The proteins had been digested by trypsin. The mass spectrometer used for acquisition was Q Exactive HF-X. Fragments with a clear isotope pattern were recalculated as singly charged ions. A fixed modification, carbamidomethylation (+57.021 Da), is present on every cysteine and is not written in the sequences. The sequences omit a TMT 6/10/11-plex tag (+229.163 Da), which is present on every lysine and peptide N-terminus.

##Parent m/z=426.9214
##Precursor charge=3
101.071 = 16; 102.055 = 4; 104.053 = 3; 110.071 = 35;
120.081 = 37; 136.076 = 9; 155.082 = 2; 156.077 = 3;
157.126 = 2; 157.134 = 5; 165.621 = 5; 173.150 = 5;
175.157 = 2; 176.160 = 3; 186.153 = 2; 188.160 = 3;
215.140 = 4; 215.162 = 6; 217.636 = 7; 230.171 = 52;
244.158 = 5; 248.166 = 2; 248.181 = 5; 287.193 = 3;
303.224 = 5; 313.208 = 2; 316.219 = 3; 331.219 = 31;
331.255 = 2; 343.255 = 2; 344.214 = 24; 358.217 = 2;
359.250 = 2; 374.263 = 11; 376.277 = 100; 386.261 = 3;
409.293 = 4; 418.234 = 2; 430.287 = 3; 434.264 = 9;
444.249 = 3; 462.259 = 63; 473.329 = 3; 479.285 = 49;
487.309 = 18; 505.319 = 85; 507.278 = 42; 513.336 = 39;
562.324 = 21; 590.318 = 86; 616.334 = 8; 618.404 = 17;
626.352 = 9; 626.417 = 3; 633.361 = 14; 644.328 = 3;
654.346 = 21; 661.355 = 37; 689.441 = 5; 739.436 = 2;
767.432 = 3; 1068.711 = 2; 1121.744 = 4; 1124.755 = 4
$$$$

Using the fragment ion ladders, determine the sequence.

The precursor ion at m/z 426.9214 carries charge 3+, so its neutral mass is 1277.742 Da.

y series (read from the C-terminus; start 19.018, water plus a proton):
y1 376.277: +357.259 = K(+229.16)
y2 505.319: +129.042 = E
y3 618.404: +113.085 = L/I
y4 689.441: +71.037 = A
How far from the last y ion to MH+? 589.31 = an open gap

Here is the b series, read from the N-terminus and starting from a proton (1.007):
b1 331.219: +330.212 = T with the terminal +229.16
b2 462.259: +131.040 = M
b3 590.318: +128.059 = Q
b4 661.355: +71.037 = A
From the last b ion to the whole peptide (MH+ - H2O): 599.38 = an open gap

With a calculated mass of 1277.742 Da, TMQALEK is the matched peptide. Telling L from I takes more than these masses.

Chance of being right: 99%
Peak labels: 376.28 -> y1; 505.32 -> y2; 618.40 -> y3; 689.44 -> y4; 331.22 -> b1; 462.26 -> b2; 590.32 -> b3; 661.36 -> b4; 359.25 -> y1-NH3; 487.31 -> y2-H2O; 244.16 -> y2-H2O^2; 444.25 -> b2-H2O; 644.33 -> b4-NH3; 303.22 -> a1; 434.26 -> a2; 562.32 -> a3; 633.36 -> a4; 101.07 -> imm. Q; 102.06 -> imm. E; 104.05 -> imm. M; 230.17 -> cleaved tag